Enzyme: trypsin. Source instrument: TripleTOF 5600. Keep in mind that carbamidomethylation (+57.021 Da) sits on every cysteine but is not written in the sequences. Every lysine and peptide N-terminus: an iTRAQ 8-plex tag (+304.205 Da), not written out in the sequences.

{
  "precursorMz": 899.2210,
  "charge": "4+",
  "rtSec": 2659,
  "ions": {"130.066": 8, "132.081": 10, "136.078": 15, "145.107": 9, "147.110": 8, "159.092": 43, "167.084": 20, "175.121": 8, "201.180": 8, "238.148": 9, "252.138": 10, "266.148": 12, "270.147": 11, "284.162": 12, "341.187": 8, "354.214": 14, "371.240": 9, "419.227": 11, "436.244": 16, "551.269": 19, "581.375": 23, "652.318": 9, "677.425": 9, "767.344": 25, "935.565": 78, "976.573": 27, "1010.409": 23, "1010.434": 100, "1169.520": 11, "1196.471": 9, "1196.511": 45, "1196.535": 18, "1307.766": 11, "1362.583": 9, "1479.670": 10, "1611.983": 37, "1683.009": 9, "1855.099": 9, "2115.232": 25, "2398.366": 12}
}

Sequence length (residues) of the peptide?
Number of residues: 27.

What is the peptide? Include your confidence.
MDTDQDWPSVYPTAAPFKPSAVPLPVR
Certainty: 99%

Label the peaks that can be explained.
y(1) 175.121; y(3) 371.240; y(5) 581.375; y(9) 935.565; y(12) 1611.983; y(13) 1683.009; y(15) 1855.099; y(16)++ 976.573; y(17) 2115.232; y(20) 2398.366; b(1) 436.244; b(2) 551.269; b(3) 652.318; b(4) 767.344; b(6) 1010.434; b(7) 1196.511; b(10) 1479.670; y(3)-NH3 354.214; b(9)-H2O 1362.583; PFK internal 677.425; imm. Y 136.078; imm. W 159.092

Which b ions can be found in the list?
b1, b2, b3, b4, b6, b7 and b10.